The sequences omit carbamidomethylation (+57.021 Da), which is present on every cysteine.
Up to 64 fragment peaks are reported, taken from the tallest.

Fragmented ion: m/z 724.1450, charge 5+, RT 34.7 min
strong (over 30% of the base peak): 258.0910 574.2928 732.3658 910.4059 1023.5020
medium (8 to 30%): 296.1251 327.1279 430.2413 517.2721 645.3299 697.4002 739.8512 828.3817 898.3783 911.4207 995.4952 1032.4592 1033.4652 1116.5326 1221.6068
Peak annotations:
* 430.2413 = y4
* 517.2721 = y5
* 574.2928 = y6
* 645.3299 = y7
* 732.3658 = y8
* 1116.5326 = y12
* 910.4059 = b8
* 1023.5020 = b9
* 995.4952 = a9
* 258.0910 = internal PC
Likeliest peptide: ARM[Oxidation]GVESYLPCPLLPSYHCPGVPSEASAGSGTPR (0.60)

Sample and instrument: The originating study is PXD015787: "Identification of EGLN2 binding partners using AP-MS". This one is from Homo sapiens. The protein sample was treated with trypsin for digestion. Spectra were recorded on Q Exactive using HCD fragmentation.